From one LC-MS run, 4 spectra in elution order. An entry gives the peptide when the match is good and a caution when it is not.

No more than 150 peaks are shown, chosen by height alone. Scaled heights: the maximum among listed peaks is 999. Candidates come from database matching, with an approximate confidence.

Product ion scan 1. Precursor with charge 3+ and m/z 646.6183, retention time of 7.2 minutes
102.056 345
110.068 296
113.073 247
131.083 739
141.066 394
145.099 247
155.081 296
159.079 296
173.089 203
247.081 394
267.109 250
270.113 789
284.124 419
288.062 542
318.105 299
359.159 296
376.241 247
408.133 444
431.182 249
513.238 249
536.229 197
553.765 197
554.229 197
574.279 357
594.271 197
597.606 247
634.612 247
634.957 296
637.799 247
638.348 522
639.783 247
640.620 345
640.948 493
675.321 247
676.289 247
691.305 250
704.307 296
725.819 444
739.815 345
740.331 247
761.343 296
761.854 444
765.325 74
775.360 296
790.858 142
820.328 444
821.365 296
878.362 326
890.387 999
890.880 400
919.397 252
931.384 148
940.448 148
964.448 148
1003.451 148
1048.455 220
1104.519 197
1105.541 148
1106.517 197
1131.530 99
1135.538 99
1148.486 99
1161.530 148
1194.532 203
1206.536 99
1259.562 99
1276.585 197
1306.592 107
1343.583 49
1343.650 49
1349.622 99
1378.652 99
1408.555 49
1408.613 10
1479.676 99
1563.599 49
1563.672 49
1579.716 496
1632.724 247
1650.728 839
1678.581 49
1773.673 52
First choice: GTEATAMDIVEHC(gsh)KK
Match confidence: 55%
Fragment annotation:
102.056  E immonium
110.068  H immonium
131.083  a2
141.066  b2-H2O
159.079  b2
270.113  b3-H2O
359.159  b4
513.238  b6-H2O
640.620  parent-H2O+++
640.948  parent-NH3+++
704.307  y9++
739.815  y10++
890.387  b9
931.384  y5-H2O
1048.455  y6
1161.530  y7
1259.562  y8-NH3
1276.585  y8
1579.716  y11
1632.724  y12-H2O
1650.728  y12

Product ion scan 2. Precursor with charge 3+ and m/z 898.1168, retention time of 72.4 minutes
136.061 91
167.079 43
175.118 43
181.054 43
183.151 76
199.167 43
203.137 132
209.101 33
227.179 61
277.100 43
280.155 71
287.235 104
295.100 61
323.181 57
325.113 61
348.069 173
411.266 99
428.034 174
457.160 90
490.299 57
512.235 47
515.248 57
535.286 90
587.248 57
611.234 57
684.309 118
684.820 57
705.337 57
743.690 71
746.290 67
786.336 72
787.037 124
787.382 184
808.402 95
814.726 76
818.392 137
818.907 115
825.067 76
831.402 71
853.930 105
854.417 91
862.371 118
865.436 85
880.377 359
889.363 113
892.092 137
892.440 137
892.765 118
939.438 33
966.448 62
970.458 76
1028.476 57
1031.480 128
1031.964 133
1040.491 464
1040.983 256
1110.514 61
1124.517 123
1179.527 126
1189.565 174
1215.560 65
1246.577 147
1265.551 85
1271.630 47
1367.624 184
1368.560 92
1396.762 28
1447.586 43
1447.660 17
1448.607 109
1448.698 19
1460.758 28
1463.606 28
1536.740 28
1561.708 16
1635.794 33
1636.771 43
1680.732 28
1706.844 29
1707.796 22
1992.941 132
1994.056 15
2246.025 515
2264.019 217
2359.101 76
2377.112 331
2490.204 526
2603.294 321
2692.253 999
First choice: unknown

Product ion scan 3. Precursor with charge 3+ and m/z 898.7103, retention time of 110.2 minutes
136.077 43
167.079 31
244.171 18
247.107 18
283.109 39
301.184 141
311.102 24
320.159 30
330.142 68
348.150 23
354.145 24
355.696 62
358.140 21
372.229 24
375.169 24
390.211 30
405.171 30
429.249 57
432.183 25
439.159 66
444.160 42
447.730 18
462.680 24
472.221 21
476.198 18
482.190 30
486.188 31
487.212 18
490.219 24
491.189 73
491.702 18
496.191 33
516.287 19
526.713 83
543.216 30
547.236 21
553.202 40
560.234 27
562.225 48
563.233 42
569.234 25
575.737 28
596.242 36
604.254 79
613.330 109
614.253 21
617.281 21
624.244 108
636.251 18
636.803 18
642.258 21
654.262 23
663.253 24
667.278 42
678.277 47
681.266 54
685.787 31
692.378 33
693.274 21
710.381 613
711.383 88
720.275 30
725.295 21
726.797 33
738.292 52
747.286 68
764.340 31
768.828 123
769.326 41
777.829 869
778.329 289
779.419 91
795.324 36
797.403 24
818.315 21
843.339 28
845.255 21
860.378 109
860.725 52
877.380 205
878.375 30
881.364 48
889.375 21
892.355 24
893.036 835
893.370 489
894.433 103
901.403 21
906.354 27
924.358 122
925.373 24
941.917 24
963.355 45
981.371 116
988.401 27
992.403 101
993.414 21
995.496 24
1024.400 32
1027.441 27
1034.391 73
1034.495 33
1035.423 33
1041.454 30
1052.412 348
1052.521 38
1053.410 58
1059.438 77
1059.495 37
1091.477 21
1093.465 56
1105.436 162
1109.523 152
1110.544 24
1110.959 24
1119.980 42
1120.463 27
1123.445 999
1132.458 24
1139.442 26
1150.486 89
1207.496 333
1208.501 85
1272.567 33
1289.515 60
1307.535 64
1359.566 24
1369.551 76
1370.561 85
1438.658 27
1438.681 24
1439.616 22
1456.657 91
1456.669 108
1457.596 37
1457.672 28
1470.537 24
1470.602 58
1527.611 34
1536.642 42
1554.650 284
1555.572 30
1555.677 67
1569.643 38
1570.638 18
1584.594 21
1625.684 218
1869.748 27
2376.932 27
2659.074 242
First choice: no reliable match

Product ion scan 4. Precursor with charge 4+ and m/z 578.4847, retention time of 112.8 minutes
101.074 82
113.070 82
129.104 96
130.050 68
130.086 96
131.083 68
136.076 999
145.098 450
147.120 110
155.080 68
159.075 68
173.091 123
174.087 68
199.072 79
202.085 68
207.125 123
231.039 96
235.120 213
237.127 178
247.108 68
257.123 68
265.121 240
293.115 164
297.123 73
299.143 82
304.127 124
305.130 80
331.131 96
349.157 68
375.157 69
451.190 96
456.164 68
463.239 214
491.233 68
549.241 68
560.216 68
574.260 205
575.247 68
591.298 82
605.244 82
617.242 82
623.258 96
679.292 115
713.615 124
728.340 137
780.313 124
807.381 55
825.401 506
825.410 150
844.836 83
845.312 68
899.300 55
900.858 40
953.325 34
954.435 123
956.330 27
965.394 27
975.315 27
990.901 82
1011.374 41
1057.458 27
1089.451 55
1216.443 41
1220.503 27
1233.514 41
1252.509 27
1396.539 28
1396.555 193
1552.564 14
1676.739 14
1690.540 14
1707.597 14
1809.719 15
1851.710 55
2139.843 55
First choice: none found

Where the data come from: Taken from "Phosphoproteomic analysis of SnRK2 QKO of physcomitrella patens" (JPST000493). Sample details: organism: Physcomitrella patens. Digestion enzyme: trypsin. Acquisition instrument: TripleTOF 5600.